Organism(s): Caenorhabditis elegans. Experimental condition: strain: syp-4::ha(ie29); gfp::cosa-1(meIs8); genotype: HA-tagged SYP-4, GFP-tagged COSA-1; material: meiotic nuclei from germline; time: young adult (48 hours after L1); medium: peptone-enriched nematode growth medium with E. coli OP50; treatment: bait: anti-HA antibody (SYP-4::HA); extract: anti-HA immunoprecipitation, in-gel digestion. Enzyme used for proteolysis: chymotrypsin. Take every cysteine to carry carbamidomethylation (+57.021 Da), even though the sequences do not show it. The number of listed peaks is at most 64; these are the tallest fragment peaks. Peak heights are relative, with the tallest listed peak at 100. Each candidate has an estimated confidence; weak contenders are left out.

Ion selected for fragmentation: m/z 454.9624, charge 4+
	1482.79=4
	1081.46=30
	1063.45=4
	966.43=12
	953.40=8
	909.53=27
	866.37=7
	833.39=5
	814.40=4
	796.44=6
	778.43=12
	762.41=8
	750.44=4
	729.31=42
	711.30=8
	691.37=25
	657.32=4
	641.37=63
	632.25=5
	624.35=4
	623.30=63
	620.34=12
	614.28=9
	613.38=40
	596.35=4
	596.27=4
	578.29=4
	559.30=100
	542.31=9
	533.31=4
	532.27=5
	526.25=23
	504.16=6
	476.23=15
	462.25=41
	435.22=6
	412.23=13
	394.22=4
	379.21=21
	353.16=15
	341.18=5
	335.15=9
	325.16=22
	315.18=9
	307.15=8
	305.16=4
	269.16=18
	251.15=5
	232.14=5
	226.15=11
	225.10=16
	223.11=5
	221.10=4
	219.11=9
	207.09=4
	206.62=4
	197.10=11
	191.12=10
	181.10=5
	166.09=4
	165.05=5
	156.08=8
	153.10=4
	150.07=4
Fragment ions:
ion	m/z
y1	166.09
y2-NH3	305.16
a4	325.16
b4-H2O	335.15
internal PKD	341.18
b4	353.16
y3	379.21
y4-CH4SO	462.25
y4	526.25
y5-CH4SO	559.30
internal PKDGTD	614.28
y5	623.30
b9-H2O	833.39
b10	966.43
b11-H2O	1063.45
b11	1081.46
Interpretation: GASHPKDGTDDIPM(+15.99)GRF (90%)
Modifications: oxidation on M14; Formula: C76H117N23O27S; Theoretical neutral mass: 1815.8210 Da; Error: -0.3 ppm; Backbone bonds with an ion: 7 of 16; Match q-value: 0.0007; Neutral mass: 1815.820 Da; Order not shown by the fragments: G1-H4, P5-D10, G15-R16